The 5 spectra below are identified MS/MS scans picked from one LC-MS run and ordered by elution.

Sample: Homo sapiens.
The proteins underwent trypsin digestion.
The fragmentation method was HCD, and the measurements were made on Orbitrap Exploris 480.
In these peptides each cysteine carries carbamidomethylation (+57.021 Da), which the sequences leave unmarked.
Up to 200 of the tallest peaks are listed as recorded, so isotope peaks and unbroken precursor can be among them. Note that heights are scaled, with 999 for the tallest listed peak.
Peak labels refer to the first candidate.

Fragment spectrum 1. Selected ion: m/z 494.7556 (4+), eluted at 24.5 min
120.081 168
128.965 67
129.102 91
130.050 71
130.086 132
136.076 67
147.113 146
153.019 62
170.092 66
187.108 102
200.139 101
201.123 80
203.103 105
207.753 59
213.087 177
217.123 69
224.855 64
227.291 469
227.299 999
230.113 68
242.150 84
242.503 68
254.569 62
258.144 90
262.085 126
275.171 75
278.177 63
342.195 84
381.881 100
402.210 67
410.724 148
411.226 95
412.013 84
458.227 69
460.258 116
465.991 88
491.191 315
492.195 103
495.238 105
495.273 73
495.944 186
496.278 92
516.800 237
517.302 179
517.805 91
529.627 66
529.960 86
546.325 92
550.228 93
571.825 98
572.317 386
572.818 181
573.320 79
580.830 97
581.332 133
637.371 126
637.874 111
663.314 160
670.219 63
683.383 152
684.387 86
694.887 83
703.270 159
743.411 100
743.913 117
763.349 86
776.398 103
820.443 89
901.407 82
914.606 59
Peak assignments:
147.113 y1
275.171 y2
546.325 y5
683.383 y6
342.195 y6^2
820.443 y7
410.724 y7^2
460.258 y8^2
516.800 y9^2
580.830 y10^2
637.371 y11^2
694.887 y12^2
743.411 y13^2
529.627 y14^3
572.317 y15^3
262.085 b2
491.191 b4
703.270 b6
129.102 y1-H2O
130.086 y1-NH3
258.144 y2-NH3
402.210 y7-NH3^2
571.825 y10-H2O^2
411.226 y7^2 M+1
492.195 b4 M+1
517.302 y9^2 M+1
517.805 y9^2 M+2
529.960 y14^3 M+1
581.332 y10^2 M+1
637.874 y11^2 M+1
684.387 y6 M+1
743.913 y13^2 M+1
Peptide call: NM[Oxidation]QTPDIQLVHHSAIQK [very high, 99%]
Modified residues: oxidation on M2; Mass error: -0.6 ppm; Intensity explained: 46%; From protein: Epsilon-sarcoglycan (SGCE, O43556); Order taken from the database: N1-M2, S13-I15

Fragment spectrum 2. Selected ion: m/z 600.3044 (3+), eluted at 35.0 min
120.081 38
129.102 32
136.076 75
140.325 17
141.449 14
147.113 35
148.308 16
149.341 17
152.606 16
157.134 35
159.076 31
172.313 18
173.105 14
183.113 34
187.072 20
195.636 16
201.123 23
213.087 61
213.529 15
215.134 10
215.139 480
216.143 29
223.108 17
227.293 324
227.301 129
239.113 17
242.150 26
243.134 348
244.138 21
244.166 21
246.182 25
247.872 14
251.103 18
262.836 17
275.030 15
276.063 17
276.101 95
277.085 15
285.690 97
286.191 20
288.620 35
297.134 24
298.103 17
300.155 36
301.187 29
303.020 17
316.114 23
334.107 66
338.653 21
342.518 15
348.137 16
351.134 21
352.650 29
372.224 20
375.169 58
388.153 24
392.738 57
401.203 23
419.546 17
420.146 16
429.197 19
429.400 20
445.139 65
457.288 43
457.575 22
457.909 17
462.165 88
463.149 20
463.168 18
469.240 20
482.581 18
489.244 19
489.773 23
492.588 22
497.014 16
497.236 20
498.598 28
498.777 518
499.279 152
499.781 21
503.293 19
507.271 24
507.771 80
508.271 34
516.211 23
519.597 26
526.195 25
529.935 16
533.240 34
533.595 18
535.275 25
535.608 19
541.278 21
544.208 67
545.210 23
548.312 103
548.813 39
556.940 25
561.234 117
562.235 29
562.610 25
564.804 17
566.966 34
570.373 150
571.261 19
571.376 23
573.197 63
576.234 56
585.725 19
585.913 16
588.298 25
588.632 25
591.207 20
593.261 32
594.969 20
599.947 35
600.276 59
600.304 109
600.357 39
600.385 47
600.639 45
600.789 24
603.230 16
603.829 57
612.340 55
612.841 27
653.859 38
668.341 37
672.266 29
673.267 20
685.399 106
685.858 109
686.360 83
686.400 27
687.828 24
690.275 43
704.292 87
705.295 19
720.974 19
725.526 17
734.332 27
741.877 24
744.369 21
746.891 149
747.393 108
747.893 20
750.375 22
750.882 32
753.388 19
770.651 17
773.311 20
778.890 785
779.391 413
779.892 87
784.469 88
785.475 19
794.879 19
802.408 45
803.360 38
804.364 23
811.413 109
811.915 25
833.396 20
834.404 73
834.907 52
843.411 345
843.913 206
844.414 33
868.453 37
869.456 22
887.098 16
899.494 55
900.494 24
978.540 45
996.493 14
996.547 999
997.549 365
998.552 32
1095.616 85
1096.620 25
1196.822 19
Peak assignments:
147.113 y1
244.166 y2
301.187 y3
457.288 y4
570.373 y5
285.690 y5^2
685.399 y6
784.469 y7
392.738 y7^2
899.494 y8
996.547 y9
498.777 y9^2
1095.616 y10
548.312 y10^2
612.340 y11^2
685.858 y12^2
750.375 y13^2
778.890 y14^2
519.597 y14^3
843.411 y15^2
562.610 y15^3
243.134 b2
300.155 b3
429.197 b4
576.234 b5
704.292 b6
803.360 b7
129.102 y1-H2O
978.540 y9-H2O
489.773 y9-H2O^2
603.829 y11-NH3^2
653.859 y12-CH4SO^2
746.891 y14-CH4SO^2
811.413 y15-CH4SO^2
834.404 y15-H2O^2
215.139 a2
401.203 a4
600.304 parent^3
159.076 EG-CO internal
187.072 EG internal
213.087 PD internal
276.101 M[Oxidation]Q internal
277.085 EM[Oxidation] internal
298.103 EGE-H2O internal
316.114 EGE internal
334.107 GEM[Oxidation] internal
375.169 M[Oxidation]QV internal
462.165 GEM[Oxidation]Q internal
463.149 EGEM[Oxidation] internal
216.143 a2 M+1
244.138 b2 M+1
286.191 y5^2 M+1
463.168 GEM[Oxidation]Q internal M+1
499.279 y9^2 M+1
499.781 y9^2 M+2
548.813 y10^2 M+1
571.376 y5 M+1
600.639 parent^3 M+1
612.841 y11^2 M+1
686.360 y12^2 M+1
686.400 y6 M+1
705.295 b6 M+1
747.393 y14-CH4SO^2 M+1
747.893 y14-CH4SO^2 M+2
750.882 y13^2 M+1
779.391 y14^2 M+1
779.892 y14^2 M+2
785.475 y7 M+1
804.364 b7 M+1
811.915 y15-CH4SO^2 M+1
834.907 y15-H2O^2 M+1
843.913 y15^2 M+1
844.414 y15^2 M+2
900.494 y8 M+1
997.549 y9 M+1
998.552 y9 M+2
1096.620 y10 M+1
Peptide call: IEGEM[Oxidation]QVPDVDIRGPK [very high, 99%]
Modified residues: oxidation on M5; Mass error: -1.0 ppm; Intensity explained: 72%; From protein: Neuroblast differentiation-associated protein AHNAK (AHNAK, Q09666); Order taken from the database: none

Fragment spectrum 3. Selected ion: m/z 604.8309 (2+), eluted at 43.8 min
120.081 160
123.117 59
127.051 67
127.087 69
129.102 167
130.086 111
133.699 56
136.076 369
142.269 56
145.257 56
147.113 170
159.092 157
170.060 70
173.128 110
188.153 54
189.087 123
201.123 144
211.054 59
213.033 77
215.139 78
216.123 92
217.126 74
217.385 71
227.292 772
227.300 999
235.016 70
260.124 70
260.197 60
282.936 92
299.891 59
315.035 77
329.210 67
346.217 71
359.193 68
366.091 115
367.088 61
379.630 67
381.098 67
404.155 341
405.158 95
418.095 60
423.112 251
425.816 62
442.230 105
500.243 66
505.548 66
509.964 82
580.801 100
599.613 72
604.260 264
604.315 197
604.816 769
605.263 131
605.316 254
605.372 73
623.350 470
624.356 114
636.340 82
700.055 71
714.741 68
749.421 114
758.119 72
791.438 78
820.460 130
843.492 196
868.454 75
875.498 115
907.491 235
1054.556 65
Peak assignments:
147.113 y1
636.340 y5
749.421 y6
820.460 y7
907.491 y8
189.087 b2
129.102 y1-H2O
130.086 y1-NH3
843.492 y8-CH4SO
442.230 b5-H2O
Peptide call: TSLSALTQLM[Oxidation]K [high, 90%]
Modified residues: oxidation on M10; Mass error: -0.8 ppm; Intensity explained: 14%; From protein: Syntaxin-binding protein 3 (STXBP3, O00186); Order taken from the database: T1-S2, T7-M10

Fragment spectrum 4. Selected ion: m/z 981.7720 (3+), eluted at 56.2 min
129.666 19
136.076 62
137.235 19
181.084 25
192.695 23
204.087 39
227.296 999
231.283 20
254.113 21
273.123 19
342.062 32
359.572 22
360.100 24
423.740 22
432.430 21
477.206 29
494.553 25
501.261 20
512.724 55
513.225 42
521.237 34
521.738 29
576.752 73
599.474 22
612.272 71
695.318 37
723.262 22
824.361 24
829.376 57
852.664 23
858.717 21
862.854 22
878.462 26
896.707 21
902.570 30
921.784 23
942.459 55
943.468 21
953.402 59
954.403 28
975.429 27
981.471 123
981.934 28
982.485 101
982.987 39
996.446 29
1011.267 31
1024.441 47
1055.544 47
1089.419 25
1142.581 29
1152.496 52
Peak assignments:
829.376 y7
942.459 y8
1055.544 y9
1142.581 y10
695.318 b5
824.361 b6
953.402 b7
477.206 b7^2
1024.441 b8
512.724 b8^2
1152.496 b9
576.752 b9^2
612.272 b10^2
878.462 y8-CH4SO
996.446 a8
136.076 immonium Y
513.225 b8^2 M+1
943.468 y8 M+1
954.403 b7 M+1
Peptide call: RM[Oxidation]VEYEEAQAYADDNSLLFM[Oxidation]ETSAK [high, 90%]
Modified residues: oxidation on M2 and oxidation on M20; Mass error: -0.3 ppm; Intensity explained: 30%; From protein: Ras-related protein Rab-5B (RAB5B, P61020); Order taken from the database: R1-Y5, Y11-N15, F19-K25

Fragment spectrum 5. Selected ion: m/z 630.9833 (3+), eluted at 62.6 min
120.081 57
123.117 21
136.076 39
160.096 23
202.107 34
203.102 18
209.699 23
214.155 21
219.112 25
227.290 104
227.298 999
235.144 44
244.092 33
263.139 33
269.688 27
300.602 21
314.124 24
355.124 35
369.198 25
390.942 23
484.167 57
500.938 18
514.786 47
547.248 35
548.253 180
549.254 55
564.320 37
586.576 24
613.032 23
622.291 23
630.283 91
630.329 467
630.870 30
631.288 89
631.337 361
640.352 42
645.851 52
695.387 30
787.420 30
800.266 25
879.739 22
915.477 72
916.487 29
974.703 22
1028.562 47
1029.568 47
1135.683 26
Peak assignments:
369.198 y3
640.352 y6
787.420 y7
915.477 y9
1028.562 y10
514.786 y10^2
564.320 y11^2
645.851 y12^2
695.387 y13^2
355.124 b3-H2O
484.167 b4-H2O
120.081 immonium F
136.076 immonium Y
916.487 y9 M+1
1029.568 y10 M+1
Peptide call: EENEVYVLGAFTGLHGR [very high, 99%]
Modified residues: none; Mass error: +0.5 ppm; Intensity explained: 18%; From protein: Pantetheine hydrolase VNN2 (VNN2, O95498); Order taken from the database: E1-E4, G9-A10, T12-L14, H15-R17